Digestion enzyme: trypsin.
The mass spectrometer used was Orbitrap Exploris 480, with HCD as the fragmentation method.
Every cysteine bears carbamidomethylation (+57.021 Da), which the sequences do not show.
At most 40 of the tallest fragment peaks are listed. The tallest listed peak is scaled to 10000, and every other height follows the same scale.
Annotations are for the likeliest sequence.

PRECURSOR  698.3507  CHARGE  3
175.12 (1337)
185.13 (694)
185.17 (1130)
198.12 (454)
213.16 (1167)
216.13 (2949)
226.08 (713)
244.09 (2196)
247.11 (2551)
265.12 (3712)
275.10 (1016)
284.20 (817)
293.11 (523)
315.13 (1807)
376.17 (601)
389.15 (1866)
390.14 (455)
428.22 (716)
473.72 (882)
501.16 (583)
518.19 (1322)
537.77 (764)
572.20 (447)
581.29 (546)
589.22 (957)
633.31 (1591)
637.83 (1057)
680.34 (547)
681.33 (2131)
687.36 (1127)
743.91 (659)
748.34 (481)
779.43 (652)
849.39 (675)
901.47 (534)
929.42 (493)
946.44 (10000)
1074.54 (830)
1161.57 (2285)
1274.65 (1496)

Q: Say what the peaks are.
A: y8 (946.44); a2 (265.12); SK internal (216.13); y10 (1161.57); NE internal (244.09); b3-H2O (389.15); NEA internal (315.13); y5 (633.31); y11 (1274.65); y1 (175.12); b4-H2O (518.19); LV internal (213.16); LV-CO internal (185.17); y12^2+ (687.36); y11^2+ (637.83); b2-H2O (275.10); b5-H2O (589.22); y8^2+ (473.72); y9 (1074.54); ALV internal (284.20); y9^2+ (537.77); NEAL internal (428.22); NE-H2O internal (226.08); AL internal (185.13); y7 (849.39); y13^2+ (743.91); y14^2+ (779.43); y10^2+ (581.29); b2 (293.11); y8-NH3 (929.42); y6 (748.34); SK-H2O internal (198.12)

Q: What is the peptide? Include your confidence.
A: EYNEALVLSKPTDTWGNR (prob. 99%)